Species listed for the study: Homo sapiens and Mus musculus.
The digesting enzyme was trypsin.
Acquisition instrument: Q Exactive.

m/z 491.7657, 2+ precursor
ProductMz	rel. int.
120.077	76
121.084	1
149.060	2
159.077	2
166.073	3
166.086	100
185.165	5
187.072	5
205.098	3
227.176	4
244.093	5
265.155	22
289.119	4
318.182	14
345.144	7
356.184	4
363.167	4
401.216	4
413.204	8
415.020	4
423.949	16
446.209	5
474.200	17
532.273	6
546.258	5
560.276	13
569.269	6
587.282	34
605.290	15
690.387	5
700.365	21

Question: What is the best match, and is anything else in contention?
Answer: TGEGFLLVF
P(correct): 0.99
Other possibilities: -

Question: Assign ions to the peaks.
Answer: y1 (166.086), y2 (265.155), b2 (159.077), b4 (345.144), b6 (605.290), b5-H2O (474.200), b6-H2O (587.282), b7-H2O (700.365), int(GE) (187.072), int(GF) (205.098), int(LL) (227.176), int(GEG) (244.093), int(GFL) (318.182)

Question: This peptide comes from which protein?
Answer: Ras-related protein R-Ras2 (RRAS2, P62070, Homo sapiens), residues 85 to 93.

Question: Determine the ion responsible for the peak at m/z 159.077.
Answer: Ion: b2. m/z: 159.077. Corresponds to the first 2 residues (TG), charge 1+.